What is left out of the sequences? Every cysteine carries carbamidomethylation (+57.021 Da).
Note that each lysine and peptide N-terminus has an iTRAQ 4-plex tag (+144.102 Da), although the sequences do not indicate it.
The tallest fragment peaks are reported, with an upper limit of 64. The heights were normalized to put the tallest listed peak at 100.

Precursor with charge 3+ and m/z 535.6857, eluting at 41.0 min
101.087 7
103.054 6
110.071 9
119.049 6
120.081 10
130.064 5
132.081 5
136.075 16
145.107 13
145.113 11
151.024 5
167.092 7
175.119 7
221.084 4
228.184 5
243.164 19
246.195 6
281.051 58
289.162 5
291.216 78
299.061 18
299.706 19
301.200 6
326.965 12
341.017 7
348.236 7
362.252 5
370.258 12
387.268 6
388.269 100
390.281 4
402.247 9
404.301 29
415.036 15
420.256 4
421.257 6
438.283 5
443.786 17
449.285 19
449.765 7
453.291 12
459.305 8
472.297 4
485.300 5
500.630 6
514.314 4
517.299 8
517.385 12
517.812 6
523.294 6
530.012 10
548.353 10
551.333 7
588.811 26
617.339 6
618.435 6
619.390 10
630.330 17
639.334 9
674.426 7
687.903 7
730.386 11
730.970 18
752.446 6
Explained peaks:
y1: 291.216
y2: 404.301
y3: 517.385
y4: 618.435
y9^2: 674.426
b5^2: 443.786
b6-H2O^2: 485.300
parent-NH3^3: 530.012
int(KENT): 617.339
Ranked matches:
  LLKENTTLLK, 90%
Theoretical neutral mass: 1604.0238 Da
Intensity explained: 21%
Protein match: Leiomodin-1 (LMOD1, P29536)
Taxon: Homo sapiens
Residues whose order the peaks leave open: L2-N5

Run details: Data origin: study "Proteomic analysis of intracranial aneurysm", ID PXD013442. The material is from Homo sapiens. Sample details: material: brain vessel tissue; groups in itraq mix: control and three intracranial aneurysm subgroups (pooled). Proteins were subjected to digestion with trypsin. The instrument was LTQ Orbitrap, and the fragmentation method was HCD.